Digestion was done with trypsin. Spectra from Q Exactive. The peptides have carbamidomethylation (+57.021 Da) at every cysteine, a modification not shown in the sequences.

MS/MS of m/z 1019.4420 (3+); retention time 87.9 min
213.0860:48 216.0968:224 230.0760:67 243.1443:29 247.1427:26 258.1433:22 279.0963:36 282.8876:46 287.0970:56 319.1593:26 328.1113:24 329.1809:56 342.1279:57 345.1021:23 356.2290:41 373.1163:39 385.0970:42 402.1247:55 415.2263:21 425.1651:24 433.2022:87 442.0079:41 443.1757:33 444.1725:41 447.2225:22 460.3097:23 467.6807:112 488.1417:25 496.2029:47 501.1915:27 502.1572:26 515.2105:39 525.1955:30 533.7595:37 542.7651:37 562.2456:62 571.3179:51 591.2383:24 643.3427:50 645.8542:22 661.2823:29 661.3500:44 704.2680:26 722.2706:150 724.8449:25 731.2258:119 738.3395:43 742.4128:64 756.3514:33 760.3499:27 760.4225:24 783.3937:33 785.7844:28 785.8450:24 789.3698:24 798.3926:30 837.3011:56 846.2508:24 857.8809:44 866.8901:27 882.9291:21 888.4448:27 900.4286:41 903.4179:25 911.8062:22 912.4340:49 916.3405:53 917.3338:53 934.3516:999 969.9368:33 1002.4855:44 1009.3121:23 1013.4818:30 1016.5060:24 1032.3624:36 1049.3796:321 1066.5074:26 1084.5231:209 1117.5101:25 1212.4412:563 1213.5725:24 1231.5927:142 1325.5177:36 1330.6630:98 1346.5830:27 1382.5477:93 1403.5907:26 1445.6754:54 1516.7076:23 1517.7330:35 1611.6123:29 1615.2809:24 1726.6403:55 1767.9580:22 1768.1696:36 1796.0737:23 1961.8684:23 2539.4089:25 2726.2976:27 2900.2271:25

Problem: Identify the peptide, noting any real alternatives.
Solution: TNIGGKPDETAFVDNDGIYDPDCENDGK
Probability correct: 99%

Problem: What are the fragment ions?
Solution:
  213.0860 int PD
  216.0968 b2
  230.0760 int DN
  243.1443 int GGK
  247.1427 int FV
  279.0963 int YD
  287.0970 int NDG
  319.1593 y3
  328.1113 int DPD
  329.1809 b3
  342.1279 int PDE
  345.1021 int DND
  356.2290 int IGGK
  373.1163 int PDC
  402.1247 int DNDG
  433.2022 y4
  443.1757 int PDET
  444.1725 int VDND
  467.6807 y8 2+
  488.1417 int DPDC
  502.1572 int PDCE
  525.1955 y9 2+
  533.7595 b11-H2O 2+
  542.7651 b11 2+
  562.2456 y5
  571.3179 b6
  661.2823 int PDETAF
  704.2680 y6-H2O
  722.2706 y6
  731.2258 int PDCEND
  783.3937 b8
  837.3011 y7
  857.8809 b17-NH3 2+
  912.4340 b9
  916.3405 y8-H2O
  917.3338 y8-NH3
  934.3516 y8
  1013.4818 b10
  1032.3624 y9-NH3
  1049.3796 y9
  1066.5074 b11-H2O
  1084.5231 b11
  1212.4412 y10
  1213.5725 b12-H2O
  1231.5927 b12
  1325.5177 y11
  1330.6630 b13
  1382.5477 y12
  1445.6754 b14
  1611.6123 y14
  1726.6403 y15

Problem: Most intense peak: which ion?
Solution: m/z 934.3516 = y8; the last 8 residues (PDCENDGK), charge 1+.